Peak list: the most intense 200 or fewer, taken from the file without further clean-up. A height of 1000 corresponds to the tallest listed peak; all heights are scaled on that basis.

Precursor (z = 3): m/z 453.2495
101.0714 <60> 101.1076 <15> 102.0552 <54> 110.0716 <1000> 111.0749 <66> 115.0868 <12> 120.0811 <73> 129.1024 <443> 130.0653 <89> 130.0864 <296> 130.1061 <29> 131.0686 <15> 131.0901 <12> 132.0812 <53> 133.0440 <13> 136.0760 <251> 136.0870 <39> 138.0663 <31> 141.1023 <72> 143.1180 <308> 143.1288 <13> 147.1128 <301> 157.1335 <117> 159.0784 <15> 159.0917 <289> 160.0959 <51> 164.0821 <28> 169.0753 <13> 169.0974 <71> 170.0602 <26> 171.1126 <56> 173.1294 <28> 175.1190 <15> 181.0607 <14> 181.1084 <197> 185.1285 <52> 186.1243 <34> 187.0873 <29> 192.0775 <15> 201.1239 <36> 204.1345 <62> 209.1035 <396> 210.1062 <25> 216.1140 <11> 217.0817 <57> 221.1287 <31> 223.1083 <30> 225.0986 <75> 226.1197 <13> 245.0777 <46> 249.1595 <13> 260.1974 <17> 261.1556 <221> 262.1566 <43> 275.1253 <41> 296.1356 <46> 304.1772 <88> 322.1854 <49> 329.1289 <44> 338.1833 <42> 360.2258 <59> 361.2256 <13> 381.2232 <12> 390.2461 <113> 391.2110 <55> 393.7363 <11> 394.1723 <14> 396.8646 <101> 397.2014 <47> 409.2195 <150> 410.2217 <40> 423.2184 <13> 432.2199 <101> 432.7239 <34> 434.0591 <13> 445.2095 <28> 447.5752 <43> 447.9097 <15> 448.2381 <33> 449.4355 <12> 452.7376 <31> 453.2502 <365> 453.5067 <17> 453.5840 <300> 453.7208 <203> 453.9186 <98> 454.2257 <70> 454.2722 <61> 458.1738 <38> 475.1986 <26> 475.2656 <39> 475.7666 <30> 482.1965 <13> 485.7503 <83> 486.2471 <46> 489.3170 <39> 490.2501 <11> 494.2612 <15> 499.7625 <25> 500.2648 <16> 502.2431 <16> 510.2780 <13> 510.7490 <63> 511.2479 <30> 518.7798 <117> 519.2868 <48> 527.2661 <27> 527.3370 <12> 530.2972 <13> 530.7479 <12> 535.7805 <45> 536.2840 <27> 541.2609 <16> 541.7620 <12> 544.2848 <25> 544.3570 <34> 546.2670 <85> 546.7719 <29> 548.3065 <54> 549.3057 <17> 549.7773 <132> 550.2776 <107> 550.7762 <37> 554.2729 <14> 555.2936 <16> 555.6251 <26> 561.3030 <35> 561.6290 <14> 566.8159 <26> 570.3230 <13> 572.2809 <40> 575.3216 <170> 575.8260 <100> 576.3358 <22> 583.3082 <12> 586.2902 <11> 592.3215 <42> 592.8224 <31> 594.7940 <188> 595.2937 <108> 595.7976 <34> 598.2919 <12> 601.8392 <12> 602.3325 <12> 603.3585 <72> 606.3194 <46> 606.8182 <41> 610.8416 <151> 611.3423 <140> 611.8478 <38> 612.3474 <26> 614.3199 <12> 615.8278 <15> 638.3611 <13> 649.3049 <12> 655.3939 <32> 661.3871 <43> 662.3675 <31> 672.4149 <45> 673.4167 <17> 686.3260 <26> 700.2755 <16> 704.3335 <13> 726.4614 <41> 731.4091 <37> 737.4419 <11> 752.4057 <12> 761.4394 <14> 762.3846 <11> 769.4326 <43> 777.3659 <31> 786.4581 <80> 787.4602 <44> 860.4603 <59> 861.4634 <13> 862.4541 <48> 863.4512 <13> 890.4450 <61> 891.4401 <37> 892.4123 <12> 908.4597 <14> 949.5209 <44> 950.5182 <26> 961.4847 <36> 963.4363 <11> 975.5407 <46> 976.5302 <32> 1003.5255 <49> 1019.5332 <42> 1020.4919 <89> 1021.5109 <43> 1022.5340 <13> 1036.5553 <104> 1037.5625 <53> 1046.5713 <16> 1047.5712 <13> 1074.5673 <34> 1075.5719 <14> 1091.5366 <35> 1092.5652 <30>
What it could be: {"HALSYNQRQLK": "99%"}
PTMs: none
Molecular formula: C59H96N20O17
Theoretical neutral mass: 1356.7262 Da
Intensity explained: 55%
Protein's organism: Homo sapiens
Neutral mass: 1356.727 Da
Ion assignments:
m/z 147.1128: y1
m/z 260.1974: y2
m/z 544.3570: y4
m/z 672.4149: y5
m/z 786.4581: y6
m/z 393.7363: y6(2+)
m/z 949.5209: y7
m/z 475.2656: y7(2+)
m/z 1036.5553: y8
m/z 518.7798: y8(2+)
m/z 575.3216: y9(2+)
m/z 610.8416: y10(2+)
m/z 209.1035: b2
m/z 322.1854: b3
m/z 409.2195: b4
m/z 572.2809: b5
m/z 686.3260: b6
m/z 485.7503: b8(2+)
m/z 549.7773: b9(2+)
m/z 606.3194: b10(2+)
m/z 129.1024: y1-18
m/z 130.0864: y1-17
m/z 655.3939: y5-17
m/z 769.4326: y6-17
m/z 1019.5332: y8-17
m/z 601.8392: y10-18(2+)
m/z 602.3325: y10-17(2+)
m/z 304.1772: b3-18
m/z 391.2110: b4-18
m/z 554.2729: b5-18
m/z 541.2609: b9-17(2+)
m/z 181.1084: a2
m/z 381.2232: a4
m/z 544.2848: a5
m/z 447.5752: parent-17(3+)
m/z 453.2502: parent(3+)
m/z 157.1335: int AL-28
m/z 173.1294: int LS-28
m/z 185.1285: int AL
m/z 201.1239: int LS
m/z 527.2661: int NQRQ
m/z 101.0714: immonium Q
m/z 101.1076: immonium K
m/z 110.0716: immonium H
m/z 136.0760: immonium Y
m/z 111.0749: immonium H isotope
m/z 130.1061: y1-18 isotope
m/z 131.0901: y1-17 isotope
m/z 210.1062: b2 isotope
m/z 410.2217: b4 isotope
m/z 447.9097: parent-17(3+) isotope
m/z 453.5840: parent(3+) isotope
m/z 453.9186: parent(3+) 2nd isotope
m/z 475.7666: y7(2+) isotope
m/z 486.2471: b8(2+) isotope
m/z 541.7620: b9-17(2+) isotope
m/z 550.2776: b9(2+) isotope
m/z 550.7762: b9(2+) 2nd isotope
m/z 575.8260: y9(2+) isotope
m/z 606.8182: b10(2+) isotope
m/z 611.3423: y10(2+) isotope
m/z 611.8478: y10(2+) 2nd isotope
m/z 612.3474: y10(2+) 3rd isotope
m/z 673.4167: y5 isotope
m/z 787.4602: y6 isotope
m/z 950.5182: y7 isotope
m/z 1037.5625: y8 isotope

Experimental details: The sample material stems from Homo sapiens. Recorded for this sample: strain: U2OS; treatment: hydroxyurea; time: 24 h; extract: His10-SUMO-2 conjugate purification (denaturing). The protease used was trypsin. MS/MS fragmentation: HCD.